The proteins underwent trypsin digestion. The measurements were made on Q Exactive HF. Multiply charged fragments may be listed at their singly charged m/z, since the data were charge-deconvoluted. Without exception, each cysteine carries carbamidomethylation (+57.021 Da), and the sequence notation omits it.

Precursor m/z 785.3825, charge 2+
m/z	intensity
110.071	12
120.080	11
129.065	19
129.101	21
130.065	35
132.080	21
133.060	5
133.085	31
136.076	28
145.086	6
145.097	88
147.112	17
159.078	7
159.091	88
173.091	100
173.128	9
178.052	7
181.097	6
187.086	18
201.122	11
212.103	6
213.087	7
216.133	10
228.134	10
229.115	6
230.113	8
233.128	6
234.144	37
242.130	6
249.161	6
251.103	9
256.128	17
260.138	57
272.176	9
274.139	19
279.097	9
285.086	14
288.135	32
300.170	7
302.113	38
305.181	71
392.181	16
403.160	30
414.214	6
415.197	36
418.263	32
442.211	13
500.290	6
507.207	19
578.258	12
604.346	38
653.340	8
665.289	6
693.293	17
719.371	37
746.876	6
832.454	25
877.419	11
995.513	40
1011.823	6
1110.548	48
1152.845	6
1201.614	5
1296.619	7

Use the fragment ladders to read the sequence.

Precursor m/z 785.3825 at 2+ works out to 1568.750 Da neutral mass.

y fragments, read from the C-terminus, starting with one water and one proton (19.018):
y1 147.112: +128.094 = K
y2 234.144: +87.032 = S
y3 305.181: +71.037 = A
y4 418.263: +113.082 = L/I
y5 604.346: +186.083 = W
y6 719.371: +115.025 = D
y7 832.454: +113.083 = L/I
y8 995.513: +163.059 = Y
y9 1110.548: +115.035 = D
y10 1296.619: +186.071 = W
Mass difference, last y ion to MH+: 273.14 = an unassigned stretch

b-ion series, N-terminus onward, starting at 1.007 (a proton):
b2 173.091: +172.084 = a gap (could be A + T, in either order)
b3 274.139: +101.048 = T

What the steps support is [gap 172.084]TWDYLDWLASK; they leave the rest open. Any L could be I.

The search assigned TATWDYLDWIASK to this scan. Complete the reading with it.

Gap 172.084 -> TA (172.085)
Calculated mass 1568.751 Da; observed 1568.750 Da.

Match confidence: 99%
Peak identities: 147.112 -> y1+; 234.144 -> y2+; 305.181 -> y3+; 418.263 -> y4+; 604.346 -> y5+; 719.371 -> y6+; 832.454 -> y7+; 995.513 -> y8+; 1110.548 -> y9+; 1296.619 -> y10+; 173.091 -> b2+; 274.139 -> b3+; 129.101 -> y1-H2O+; 216.133 -> y2-H2O+; 256.128 -> b3-H2O+; 442.211 -> b4-H2O+; 145.097 -> a2+; 201.122 -> int(LD-CO); 229.115 -> int(LD); 251.103 -> int(DY-CO); 260.138 -> int(TW-CO); 272.176 -> int(WI-CO); 279.097 -> int(DY); 288.135 -> int(TW); 300.170 -> int(WI); 302.113 -> int(WD); 392.181 -> int(DYL); 403.160 -> int(TWD); 415.197 -> int(LDW); 507.207 -> int(DYLD); 578.258 -> int(WDYL); 136.076 -> imm. Y; 159.091 -> imm. W